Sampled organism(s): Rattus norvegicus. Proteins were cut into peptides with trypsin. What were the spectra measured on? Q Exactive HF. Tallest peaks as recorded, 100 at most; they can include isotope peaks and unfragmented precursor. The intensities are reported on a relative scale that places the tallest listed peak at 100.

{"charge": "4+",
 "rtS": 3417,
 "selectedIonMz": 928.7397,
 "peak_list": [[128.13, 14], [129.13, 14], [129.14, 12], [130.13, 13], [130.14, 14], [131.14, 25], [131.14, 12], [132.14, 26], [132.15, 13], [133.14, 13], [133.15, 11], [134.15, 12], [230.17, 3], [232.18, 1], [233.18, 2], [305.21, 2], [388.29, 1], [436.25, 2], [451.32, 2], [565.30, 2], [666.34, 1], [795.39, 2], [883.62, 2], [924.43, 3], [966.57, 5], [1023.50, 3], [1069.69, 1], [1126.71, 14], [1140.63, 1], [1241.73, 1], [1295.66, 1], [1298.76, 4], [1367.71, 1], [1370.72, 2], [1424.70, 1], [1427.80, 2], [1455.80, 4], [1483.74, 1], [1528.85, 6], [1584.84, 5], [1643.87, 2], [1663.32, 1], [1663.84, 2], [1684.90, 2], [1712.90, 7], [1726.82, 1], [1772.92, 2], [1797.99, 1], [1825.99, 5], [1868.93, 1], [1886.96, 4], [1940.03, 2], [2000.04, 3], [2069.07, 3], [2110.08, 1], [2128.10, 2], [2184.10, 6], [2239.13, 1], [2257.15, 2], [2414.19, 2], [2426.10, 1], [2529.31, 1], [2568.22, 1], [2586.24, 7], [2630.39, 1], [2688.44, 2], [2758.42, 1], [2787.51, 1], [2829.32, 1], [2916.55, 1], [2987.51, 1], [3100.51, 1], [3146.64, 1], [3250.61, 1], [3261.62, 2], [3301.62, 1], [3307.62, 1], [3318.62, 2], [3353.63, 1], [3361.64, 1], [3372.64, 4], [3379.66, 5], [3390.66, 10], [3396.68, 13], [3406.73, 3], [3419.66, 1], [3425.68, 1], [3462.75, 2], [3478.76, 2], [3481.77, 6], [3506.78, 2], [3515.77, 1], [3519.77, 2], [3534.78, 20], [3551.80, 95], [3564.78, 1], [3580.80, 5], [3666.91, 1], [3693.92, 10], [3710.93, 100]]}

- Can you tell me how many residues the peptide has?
  Peptide length = 22 residues.

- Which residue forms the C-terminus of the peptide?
  Lysine, K.

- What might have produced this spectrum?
  (tmtpro)-METEEVK(tmtpro)EQINEDTEGDGGEK(tmtpro)K(tmtpro) (very strong)

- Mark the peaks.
  tag reporter (128.13), tag reporter (129.13), tag reporter (129.14), tag reporter (130.13), tag reporter (130.14), tag reporter (131.14), tag reporter (131.14), tag reporter (132.14), tag reporter (132.15), tag reporter (133.14), tag reporter (133.15), tag reporter (134.15), intact tag (305.21), b1 (436.25), y1 (451.32), b2 (565.30), b3 (666.34), b4 (795.39), y2 (883.62), b5 (924.43), b6 (1023.50), y4 (1069.69), y5 (1126.71), y6 (1241.73), y7 (1298.76), y8 (1427.80), b7 (1455.80), y9 (1528.85), b8 (1584.84), y10 (1643.87), a9 (1684.90), b9 (1712.90), y11 (1772.92), a10 (1797.99), b10 (1825.99), y12-H2O (1868.93), y12 (1886.96), b11 (1940.03), y13 (2000.04), b12 (2069.07), y14-H2O (2110.08), y14 (2128.10), b13 (2184.10), y15-H2O (2239.13), y15 (2257.15), b15 (2414.19), b17-H2O (2568.22), b17 (2586.24), b20 (2829.32), b21 (3261.62)

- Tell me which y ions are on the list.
  y1, y2, y4, y5, y6, y7, y8, y9, y10, y11, y12, y13, y14 and y15.

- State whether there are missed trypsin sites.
  2 in total, after K7 and K21.